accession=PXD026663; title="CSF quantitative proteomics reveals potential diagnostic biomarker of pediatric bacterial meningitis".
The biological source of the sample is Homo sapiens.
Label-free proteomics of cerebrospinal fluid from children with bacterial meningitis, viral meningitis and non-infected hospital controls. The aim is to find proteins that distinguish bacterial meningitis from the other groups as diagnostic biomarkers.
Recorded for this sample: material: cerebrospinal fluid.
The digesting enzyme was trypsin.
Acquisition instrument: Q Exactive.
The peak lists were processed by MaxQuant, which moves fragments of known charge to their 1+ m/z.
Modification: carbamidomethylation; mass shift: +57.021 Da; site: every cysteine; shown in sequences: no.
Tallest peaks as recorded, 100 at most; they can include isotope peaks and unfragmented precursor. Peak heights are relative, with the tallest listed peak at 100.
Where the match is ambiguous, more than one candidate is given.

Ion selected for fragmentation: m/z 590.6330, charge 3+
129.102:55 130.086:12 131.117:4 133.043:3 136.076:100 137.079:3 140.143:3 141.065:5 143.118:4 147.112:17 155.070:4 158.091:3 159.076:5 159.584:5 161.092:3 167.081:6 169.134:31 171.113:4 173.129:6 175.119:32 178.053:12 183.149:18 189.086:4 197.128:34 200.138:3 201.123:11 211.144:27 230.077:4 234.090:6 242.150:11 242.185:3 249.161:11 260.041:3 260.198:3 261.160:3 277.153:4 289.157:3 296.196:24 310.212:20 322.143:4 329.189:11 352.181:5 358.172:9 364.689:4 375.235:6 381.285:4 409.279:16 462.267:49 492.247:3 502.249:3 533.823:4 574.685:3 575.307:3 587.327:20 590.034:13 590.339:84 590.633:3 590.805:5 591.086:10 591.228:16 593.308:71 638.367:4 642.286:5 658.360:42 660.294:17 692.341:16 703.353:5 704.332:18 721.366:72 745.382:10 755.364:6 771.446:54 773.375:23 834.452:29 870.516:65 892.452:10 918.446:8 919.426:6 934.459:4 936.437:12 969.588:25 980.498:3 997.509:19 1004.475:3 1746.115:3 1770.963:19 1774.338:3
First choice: DNSKNTLYLQMSSLR
Confidence in the match: very high
PTMs: none
Molecular formula: C74H124N22O26S
Precursor mass error: -0.3 ppm
Explained intensity: 40%
Cleavages seen: 9 of 14
Source protein: Immunoglobulin heavy variable 3-64D (IGHV3-64D, A0A0J9YX35)
Marked peaks: 175.12 (y1); 375.24 (y3); 462.27 (y4); 593.31 (y5); 721.37 (y6); 834.45 (y7); 997.51 (y8); 230.08 (b2); 660.29 (b6); 773.38 (b7); 936.44 (b8); 158.09 (y1-NH3); 703.35 (y6-H2O); 704.33 (y6-NH3); 352.18 (y6-H2O++); 642.29 (b6-H2O); 755.36 (b7-H2O); 745.38 (a7); 590.63 (p+++); 173.13 (int SL-CO); 201.12 (int SL); 242.15 (int LQ); 249.16 (int LY-CO); 277.15 (int LY); 492.25 (int NTLY); 136.08 (imm. Y); 137.08 (imm. Y iso1)